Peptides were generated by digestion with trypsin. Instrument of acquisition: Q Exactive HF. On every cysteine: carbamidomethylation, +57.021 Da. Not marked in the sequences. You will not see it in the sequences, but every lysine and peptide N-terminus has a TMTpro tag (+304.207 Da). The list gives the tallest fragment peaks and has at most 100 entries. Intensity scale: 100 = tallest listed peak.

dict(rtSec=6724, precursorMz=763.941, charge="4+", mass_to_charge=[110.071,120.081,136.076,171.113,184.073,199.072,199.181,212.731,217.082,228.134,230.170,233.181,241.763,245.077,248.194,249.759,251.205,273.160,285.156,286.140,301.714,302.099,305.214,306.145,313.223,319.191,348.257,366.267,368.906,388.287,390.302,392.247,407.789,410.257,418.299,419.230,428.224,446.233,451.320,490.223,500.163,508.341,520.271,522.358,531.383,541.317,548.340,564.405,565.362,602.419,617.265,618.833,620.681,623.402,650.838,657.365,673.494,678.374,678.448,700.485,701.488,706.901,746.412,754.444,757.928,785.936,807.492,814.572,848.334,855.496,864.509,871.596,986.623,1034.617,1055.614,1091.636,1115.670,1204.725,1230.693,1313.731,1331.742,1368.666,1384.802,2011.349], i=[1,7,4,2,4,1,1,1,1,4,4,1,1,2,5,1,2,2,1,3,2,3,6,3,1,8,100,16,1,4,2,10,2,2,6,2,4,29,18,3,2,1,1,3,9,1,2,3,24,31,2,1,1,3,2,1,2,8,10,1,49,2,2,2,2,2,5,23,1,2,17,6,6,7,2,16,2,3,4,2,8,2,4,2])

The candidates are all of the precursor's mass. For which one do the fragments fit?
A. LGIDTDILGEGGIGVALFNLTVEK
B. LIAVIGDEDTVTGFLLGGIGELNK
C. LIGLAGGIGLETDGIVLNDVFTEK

Option B.

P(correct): 99%
Peaks accounted for: Imm-F at 120.08, internal AV at 171.11, internal DT-H2O at 199.07, internal DT at 217.08, internal LN at 228.13, internal DE at 245.08, internal GGIG at 285.16, internal IGD at 286.14, internal GDE at 302.10, whole tag at 305.21, internal TGF at 306.15, a1 at 390.30, b1 at 418.30, internal TGFL at 419.23, y1 at 451.32, b2 at 531.38, y2-NH3 at 548.34, y2 at 565.36, b3 at 602.42, a4 at 673.49, y3 at 678.45, b4 at 701.49, y4 at 807.49, b5 at 814.57, y5 at 864.51, b6 at 871.60, b7 at 986.62, y7 at 1034.62, y8 at 1091.64, b8 at 1115.67, y9 at 1204.73, b9 at 1230.69, b10-H2O at 1313.73, b10 at 1331.74